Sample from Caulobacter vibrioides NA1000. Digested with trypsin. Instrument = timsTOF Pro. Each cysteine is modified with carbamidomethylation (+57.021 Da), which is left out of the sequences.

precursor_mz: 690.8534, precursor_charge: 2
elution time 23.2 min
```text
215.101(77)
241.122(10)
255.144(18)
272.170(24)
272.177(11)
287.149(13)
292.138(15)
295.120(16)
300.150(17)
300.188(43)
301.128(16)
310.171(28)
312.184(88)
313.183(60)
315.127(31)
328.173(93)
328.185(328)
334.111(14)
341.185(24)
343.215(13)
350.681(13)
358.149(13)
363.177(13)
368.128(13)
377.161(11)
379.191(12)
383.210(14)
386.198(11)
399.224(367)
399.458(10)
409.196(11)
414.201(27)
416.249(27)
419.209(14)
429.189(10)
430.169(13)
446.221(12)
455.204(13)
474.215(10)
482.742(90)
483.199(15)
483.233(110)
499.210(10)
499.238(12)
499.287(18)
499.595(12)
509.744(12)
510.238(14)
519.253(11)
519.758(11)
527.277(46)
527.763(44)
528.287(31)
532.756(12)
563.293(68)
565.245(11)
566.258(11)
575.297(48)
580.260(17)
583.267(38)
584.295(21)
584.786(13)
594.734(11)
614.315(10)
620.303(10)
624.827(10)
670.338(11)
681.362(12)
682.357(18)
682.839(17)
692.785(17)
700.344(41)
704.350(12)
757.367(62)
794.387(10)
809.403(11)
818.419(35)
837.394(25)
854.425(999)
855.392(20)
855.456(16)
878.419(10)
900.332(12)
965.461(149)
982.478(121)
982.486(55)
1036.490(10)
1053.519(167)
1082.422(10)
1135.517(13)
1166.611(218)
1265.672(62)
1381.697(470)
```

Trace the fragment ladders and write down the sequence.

Precursor record: m/z 690.8534 | charge 2+ | neutral mass 1379.692 Da.

Beginning at water plus a proton (19.018), read the y ions from the C-terminus:
y2 272.170: +253.152 = a gap that may be P + R (this step gives no order)
y3 343.215: +71.045 = A
y5 563.293: +220.078 = a gap that may be G + Y (this step gives no order)
y6 700.344: +137.051 = H
y7 757.367: +57.023 = G
y8 854.425: +97.058 = P
y9 982.486: +128.061 = Q
y10 1053.519: +71.033 = A
y11 1166.611: +113.092 = L/I
y12 1265.672: +99.061 = V
MH+ exceeds the last y ion by 115.03, corresponding to D

b series, N-terminal residue first, counted from a proton (1.007):
b2 215.101: +214.094 = a gap that may be D + V (this step gives no order)
b3 328.185: +113.084 = L/I
b4 399.224: +71.039 = A
b5 527.277: +128.053 = Q
b7 681.362: +154.085 = a gap that may be G + P (this step gives no order)
b8 818.419: +137.057 = H

These steps get as far as DVLAQPGH<220.078>A<253.152>, leaving the gaps open. L = Leu or Ile.

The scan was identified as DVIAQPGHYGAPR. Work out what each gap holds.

220.078 = YG (calculated 220.085)
253.152 = PR (calculated 253.154)
Total: 1379.695 Da calculated, 1379.692 Da from the precursor.

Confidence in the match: 0.99
Peaks accounted for:
ion	m/z
y2	272.170
y3	343.215
y5	563.293
y6	700.344
y6 2+	350.681
y7	757.367
y7 2+	379.191
y8	854.425
y9	982.486
y10	1053.519
y11	1166.611
y12	1265.672
b2	215.101
b3	328.185
b4	399.224
b5	527.277
b7	681.362
b8	818.419
b10 2+	519.758
y2-NH3	255.144
y4-NH3	383.210
y8-NH3	837.394
y8-NH3 2+	419.209
y9-NH3	965.461
y9-NH3 2+	483.233
y10-NH3	1036.490
y11-NH3 2+	575.297
y12-NH3 2+	624.827
b3-H2O	310.171
a3	300.188
a5	499.287
internal PGH	292.138
internal HY	301.128
internal GHY	358.149
internal HYGA	429.189
internal PGHY	455.204